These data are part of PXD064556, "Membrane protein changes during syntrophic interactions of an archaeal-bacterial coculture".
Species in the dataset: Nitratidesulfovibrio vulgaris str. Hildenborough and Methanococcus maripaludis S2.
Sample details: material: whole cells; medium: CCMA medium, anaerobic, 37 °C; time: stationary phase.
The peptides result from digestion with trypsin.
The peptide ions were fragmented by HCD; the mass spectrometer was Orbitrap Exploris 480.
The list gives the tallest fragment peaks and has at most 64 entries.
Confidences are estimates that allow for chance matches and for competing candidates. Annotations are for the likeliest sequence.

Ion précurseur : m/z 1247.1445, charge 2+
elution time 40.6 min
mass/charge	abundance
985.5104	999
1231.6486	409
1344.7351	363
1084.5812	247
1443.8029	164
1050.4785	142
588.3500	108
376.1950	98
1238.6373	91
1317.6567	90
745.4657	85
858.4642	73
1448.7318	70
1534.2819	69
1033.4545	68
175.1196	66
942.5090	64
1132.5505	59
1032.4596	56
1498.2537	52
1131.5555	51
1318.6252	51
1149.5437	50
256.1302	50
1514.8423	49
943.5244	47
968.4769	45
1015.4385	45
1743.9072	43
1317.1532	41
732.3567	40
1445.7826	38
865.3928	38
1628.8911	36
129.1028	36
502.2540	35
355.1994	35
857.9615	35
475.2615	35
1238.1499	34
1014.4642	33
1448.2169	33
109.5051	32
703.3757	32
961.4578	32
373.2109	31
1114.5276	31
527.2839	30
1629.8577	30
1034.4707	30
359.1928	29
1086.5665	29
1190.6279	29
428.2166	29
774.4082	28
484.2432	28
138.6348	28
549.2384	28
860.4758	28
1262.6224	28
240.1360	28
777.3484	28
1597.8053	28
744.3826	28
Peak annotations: 985.5104 y9 | 1231.6486 y11 | 1344.7351 y12 | 1084.5812 y10 | 1443.8029 y13 | 1050.4785 b10 | 588.3500 y5 | 376.1950 y3 | 1238.6373 precursor-NH3(2+) | 1033.4545 b10-NH3 | 175.1196 y1 | 1032.4596 b10-H2O | 1149.5437 b11 | 256.1302 b3-H2O | 1514.8423 y14 | 968.4769 y9-NH3 | 1743.9072 y16 | 732.3567 b7-H2O | 865.3928 b8 | 1628.8911 y15 | 502.2540 b5 | 355.1994 b4-H2O | 475.2615 y4 | 703.3757 y6 | 373.2109 b4 | 774.4082 y7 | 484.2432 b5-H2O | 1262.6224 b12
Candidate: ATTVETFDNAVIFVPNADLVSNR (prob. 99%)
Theoretical neutral mass: 2492.2547 Da
Mass error: +7.9 ppm
Explained intensity: 69%
Cleavages seen: 16 of 22
Taxon: Nitratidesulfovibrio vulgaris
Measured neutral mass: 2492.274 Da
Order not shown by the fragments: A1-V4, T6-F7, P15-N16, S21-N22